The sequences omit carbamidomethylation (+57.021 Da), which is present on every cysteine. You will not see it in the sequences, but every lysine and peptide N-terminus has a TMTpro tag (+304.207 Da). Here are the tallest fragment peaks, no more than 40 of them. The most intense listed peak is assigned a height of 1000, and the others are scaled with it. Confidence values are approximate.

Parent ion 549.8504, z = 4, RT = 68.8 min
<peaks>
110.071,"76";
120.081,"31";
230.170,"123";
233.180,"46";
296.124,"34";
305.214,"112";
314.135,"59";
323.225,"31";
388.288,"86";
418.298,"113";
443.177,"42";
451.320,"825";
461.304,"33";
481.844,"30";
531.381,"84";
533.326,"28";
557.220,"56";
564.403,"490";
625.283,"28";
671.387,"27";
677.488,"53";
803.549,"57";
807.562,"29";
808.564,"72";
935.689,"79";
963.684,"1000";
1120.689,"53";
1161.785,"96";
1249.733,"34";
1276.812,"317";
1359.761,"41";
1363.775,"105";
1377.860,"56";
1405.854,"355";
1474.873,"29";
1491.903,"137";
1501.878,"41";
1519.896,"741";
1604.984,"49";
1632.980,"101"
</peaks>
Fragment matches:
m/z 296.124: internal PTD-H2O
m/z 305.214: whole tag
m/z 314.135: internal PTD
m/z 418.298: b1
m/z 443.177: internal PTDE
m/z 451.320: y1
m/z 531.381: b2
m/z 557.220: internal PTDEN
m/z 564.403: y2
m/z 677.488: y3
m/z 935.689: a3
m/z 963.684: b3
m/z 1161.785: b5
m/z 1276.812: b6
m/z 1377.860: a7
m/z 1405.854: b7
m/z 1491.903: a8
m/z 1501.878: b8-H2O
m/z 1519.896: b8
m/z 1604.984: a9
m/z 1632.980: b9
Top candidate: ILKPTDENLLK (prob. 99%)
Mods: only the fixed ones
Chemical formula: C82[13C]21H177N17[15N]6O27
Theoretical neutral mass: 2195.3711 Da
Error: +0.6 ppm
Explained intensity: 83%
Cleavages seen: 9 of 10
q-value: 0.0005
Protein: Large ribosomal subunit protein uL15m (Mrpl15, A6JFJ5)
Protein positions: 281-291
Taxon: Rattus norvegicus
Neutral mass: 2195.372 Da
Order not fixed by the main ion series: P4-T5

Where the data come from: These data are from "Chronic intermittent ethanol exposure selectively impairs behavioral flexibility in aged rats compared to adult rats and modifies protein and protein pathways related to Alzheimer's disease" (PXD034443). Organism: Rattus norvegicus. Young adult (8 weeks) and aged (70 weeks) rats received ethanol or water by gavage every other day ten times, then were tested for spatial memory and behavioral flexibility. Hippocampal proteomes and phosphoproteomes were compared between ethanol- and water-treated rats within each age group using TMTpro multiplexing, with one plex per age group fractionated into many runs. Sample conditions: material: hippocampus; time: young adult (8 weeks old at start); tmt mix: ethanol gavage and water gavage rats; fraction: 15. Protease: trypsin. Instrument = Q Exactive HF.